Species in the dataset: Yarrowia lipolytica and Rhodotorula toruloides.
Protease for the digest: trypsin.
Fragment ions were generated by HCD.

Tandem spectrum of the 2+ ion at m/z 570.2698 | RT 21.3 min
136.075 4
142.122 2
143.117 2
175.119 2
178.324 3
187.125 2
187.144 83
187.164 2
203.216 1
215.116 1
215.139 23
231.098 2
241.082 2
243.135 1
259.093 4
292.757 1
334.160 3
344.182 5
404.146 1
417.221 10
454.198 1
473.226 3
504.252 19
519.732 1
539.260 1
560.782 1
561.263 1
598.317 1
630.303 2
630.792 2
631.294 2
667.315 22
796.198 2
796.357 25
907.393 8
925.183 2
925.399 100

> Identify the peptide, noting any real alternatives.
TIEEYSGGQR
Estimated confidence: 99%

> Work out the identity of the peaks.
y8 at 925.399, a2 at 187.144, y7 at 796.357, b2 at 215.139, y6 at 667.315, y5 at 504.252, y4 at 417.221, y8-H2O at 907.393, b3 at 344.182, int. EE at 259.093, imm(Y) at 136.075, b4 at 473.226, y6 2+ at 334.160, int. EE-H2O at 241.082, y1 at 175.119, int. EE-CO at 231.098, int. IE at 243.135, prec-H2O 2+ at 561.263, y8-H2O 2+ at 454.198

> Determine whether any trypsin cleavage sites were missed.
Missed sites: 0.

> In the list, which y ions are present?
y1, y4, y5, y6, y7 and y8.

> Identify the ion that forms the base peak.
The peak at m/z 925.399 is y8: the last 8 residues (EEYSGGQR), charge 1+.

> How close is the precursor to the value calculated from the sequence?
The mass error is -0.4 ppm, as the calculated m/z is 570.2700.